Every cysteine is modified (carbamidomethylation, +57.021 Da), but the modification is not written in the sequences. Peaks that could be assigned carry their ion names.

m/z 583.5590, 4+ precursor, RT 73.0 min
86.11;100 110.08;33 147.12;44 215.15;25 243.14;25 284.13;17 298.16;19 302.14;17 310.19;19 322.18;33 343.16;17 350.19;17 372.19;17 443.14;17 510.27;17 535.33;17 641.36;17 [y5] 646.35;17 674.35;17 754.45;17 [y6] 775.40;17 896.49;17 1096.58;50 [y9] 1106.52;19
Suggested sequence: DSVLEELQALHPNMLFALYK (confidence 90%)
Error: +3.8 ppm | Intensity explained: 14% | Backbone bonds with an ion: 3 of 19 | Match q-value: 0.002 | From protein: Restriction endonuclease (B0X41_02130, A0AB36KDR6) | Position in protein: 219-238 | Protein's organism: Helicobacter pylori

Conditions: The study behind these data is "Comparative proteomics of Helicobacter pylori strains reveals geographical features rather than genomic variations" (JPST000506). The sample: organism: Helicobacter pylori. The proteins were cleaved with trypsin.